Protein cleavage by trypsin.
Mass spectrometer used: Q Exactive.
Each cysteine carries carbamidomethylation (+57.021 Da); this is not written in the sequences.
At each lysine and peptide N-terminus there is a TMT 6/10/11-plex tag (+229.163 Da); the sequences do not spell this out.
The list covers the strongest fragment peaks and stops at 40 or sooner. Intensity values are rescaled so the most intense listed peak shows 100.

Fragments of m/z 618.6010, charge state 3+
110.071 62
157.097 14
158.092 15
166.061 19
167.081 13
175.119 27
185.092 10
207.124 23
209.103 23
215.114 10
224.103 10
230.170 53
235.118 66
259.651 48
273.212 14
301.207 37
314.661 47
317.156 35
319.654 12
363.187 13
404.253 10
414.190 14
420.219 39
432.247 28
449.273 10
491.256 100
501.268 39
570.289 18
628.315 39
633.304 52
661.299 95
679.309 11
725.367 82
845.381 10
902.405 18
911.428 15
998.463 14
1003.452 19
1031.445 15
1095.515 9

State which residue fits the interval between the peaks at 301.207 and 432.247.
Measured gap 131.040 versus residue mass 131.040: a match to methionine (M).

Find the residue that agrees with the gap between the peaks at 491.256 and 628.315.
It works out to 137.059, which fits histidine (H) (residue mass 137.059).

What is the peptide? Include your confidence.
AMS(+79.97)CPSGEPHASTGR (prob. 99%)

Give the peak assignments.
- y1+, 175.119
- y4+, 420.219
- y5+, 491.256
- y6+, 628.315
- y6++, 314.661
- y7+, 725.367
- y7++, 363.187
- y9+, 911.428
- y10+, 998.463
- y11+, 1095.515
- b1+, 301.207
- b2+, 432.247
- y1-NH3+, 158.092
- y2-NH3+, 215.114
- b3-H3PO4+, 501.268
- b4-H3PO4+, 661.299
- b6-H3PO4+, 845.381
- b7-H3PO4+, 902.405
- b8-H3PO4+, 1031.445
- a1+, 273.212
- a2+, 404.253
- int. PS-CO, 157.097
- int. PS-H2O, 167.081
- int. PS, 185.092
- int. PH-CO, 207.124
- int. HA, 209.103
- int. PH, 235.118
- immonium H, 110.071
- whole tag, 230.170

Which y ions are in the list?
y1, y4, y5, y6, y7, y9, y10 and y11.

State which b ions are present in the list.
b1 and b2.

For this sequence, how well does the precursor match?
Since the calculated m/z is 618.6006, the error works out to +0.6 ppm.